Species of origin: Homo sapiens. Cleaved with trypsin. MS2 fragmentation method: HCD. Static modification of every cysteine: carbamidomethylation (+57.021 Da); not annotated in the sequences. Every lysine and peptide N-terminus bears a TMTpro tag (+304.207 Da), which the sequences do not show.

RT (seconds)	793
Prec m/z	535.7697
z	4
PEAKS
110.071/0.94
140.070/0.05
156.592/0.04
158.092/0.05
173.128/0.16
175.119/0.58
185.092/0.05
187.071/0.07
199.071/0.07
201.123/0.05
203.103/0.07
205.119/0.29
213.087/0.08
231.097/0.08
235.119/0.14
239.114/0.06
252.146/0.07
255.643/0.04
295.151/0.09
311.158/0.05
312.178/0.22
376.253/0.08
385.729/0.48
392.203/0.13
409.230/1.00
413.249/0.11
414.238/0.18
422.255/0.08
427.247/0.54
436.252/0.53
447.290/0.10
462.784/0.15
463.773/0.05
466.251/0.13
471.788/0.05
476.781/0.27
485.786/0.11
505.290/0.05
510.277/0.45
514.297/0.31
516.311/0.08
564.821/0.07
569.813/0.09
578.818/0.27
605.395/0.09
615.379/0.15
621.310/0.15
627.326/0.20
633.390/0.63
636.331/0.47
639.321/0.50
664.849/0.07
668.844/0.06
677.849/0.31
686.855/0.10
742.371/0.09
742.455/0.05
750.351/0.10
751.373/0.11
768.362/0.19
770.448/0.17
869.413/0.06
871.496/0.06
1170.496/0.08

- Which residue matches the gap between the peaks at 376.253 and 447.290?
  A difference of 71.037 is observed; it matches alanine (A), residue mass 71.037.

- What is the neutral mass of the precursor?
  M = (m/z − 1.00728) × 4 = 2139.050 Da.

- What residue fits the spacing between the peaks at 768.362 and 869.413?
  The distance between the peaks is 101.051, which fits the residue mass of threonine (T), 101.048.

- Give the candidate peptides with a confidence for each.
  AASVHTVGEDTEETPHR
Probability: 0.99

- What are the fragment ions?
  175.119 is y1 | 312.178 is y2 | 156.592 is y2^2 | 409.230 is y3 | 205.119 is y3^2 | 510.277 is y4 | 255.643 is y4^2 | 639.321 is y5 | 768.362 is y6 | 869.413 is y7 | 1170.496 is y10 | 376.253 is b1 | 447.290 is b2 | 633.390 is b4 | 770.448 is b5 | 385.729 is b5^2 | 871.496 is b6 | 436.252 is b6^2 | 485.786 is b7^2 | 514.297 is b8^2 | 578.818 is b9^2 | 636.331 is b10^2 | 686.855 is b11^2 | 751.373 is b12^2 | 158.092 is y1-NH3 | 295.151 is y2-NH3 | 392.203 is y3-NH3 | 621.310 is y5-H2O | 311.158 is y5-H2O^2 | 750.351 is y6-H2O | 516.311 is b3-H2O | 615.379 is b4-H2O | 427.247 is b6-H2O^2 | 476.781 is b7-H2O^2 | 505.290 is b8-H2O^2 | 569.813 is b9-H2O^2 | 627.326 is b10-H2O^2 | 677.849 is b11-H2O^2 | 742.371 is b12-H2O^2 | 605.395 is a4 | 742.455 is a5 | 173.128 is int(TV-CO) | 187.071 is int(GE) | 201.123 is int(TV) | 203.103 is int(TE-CO) | 213.087 is int(TE-H2O) | 231.097 is int(TE) | 235.119 is int(PH) | 239.114 is int(HT) | 110.071 is imm H

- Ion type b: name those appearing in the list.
  b1, b2, b4, b5, b6, b7, b8, b9, b10, b11 and b12.

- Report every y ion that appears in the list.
  y1, y2, y3, y4, y5, y6, y7 and y10.